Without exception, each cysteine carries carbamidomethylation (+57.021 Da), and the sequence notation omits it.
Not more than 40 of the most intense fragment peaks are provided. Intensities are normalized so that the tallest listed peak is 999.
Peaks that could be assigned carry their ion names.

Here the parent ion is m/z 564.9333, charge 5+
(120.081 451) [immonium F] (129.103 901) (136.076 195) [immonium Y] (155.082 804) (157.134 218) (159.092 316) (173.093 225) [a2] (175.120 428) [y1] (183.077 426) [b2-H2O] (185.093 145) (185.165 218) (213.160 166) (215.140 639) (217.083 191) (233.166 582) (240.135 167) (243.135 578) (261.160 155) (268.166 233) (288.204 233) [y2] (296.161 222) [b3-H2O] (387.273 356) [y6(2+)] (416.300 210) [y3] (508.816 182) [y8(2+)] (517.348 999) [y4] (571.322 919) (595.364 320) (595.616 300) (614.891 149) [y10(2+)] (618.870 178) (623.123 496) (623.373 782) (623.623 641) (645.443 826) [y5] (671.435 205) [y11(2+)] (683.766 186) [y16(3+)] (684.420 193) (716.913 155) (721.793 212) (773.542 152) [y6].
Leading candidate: EALETDLYKRFILVLNEKKTKIR
Posterior probability: 0.90
Other possibilities: n/a
Precursor mass error: +1.0 ppm | Intensity explained: 36% | Protein: DNA repair protein XRCC4 (XRCC4, Q13426) | Species: Homo sapiens | Neutral mass: 2819.630 Da

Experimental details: The sample analysed here came from Homo sapiens. Enzyme used for proteolysis: trypsin. Peptide fragmentation: HCD.